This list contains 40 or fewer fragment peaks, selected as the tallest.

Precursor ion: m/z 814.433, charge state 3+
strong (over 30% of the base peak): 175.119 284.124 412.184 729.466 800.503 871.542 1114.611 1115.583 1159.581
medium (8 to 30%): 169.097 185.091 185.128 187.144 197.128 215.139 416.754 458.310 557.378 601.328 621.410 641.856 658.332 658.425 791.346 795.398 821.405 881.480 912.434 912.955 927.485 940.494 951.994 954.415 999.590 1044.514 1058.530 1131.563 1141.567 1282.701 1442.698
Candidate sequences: {"LTAAAVREDMTPADQAAATVGIIR": "99%"}
Theoretical neutral mass: 2440.2744 Da | Share of listed intensity explained: 72% | Bonds covered: 13 of 23 | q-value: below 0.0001 | Protein match: Uncharacterized protein (FRAAL4996, Q0RFV3) | Residues: 486-509 | Species: Frankia alni | Stretches of unproven order: L1-T2, A3-D9, P12-A13, G21-I23
Fragment annotation:
169.10 PA internal
175.12 y1
187.14 a2
197.13 b2-H2O
215.14 b2
284.12 PAD internal
412.18 PADQ internal
458.31 y4
557.38 y5
641.86 y13++
658.43 y6
729.47 y7
800.50 y8
821.41 b16++
871.54 y9
927.49 b9
999.59 y10
1058.53 b10
1114.61 y11
1141.57 b11-H2O
1159.58 b11
1282.70 y13
1442.70 b14

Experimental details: Biological source: Frankia alni ACN14a. Sample conditions: strain: ACN14a. The digest was prepared with trypsin. The spectra were recorded on Q Exactive.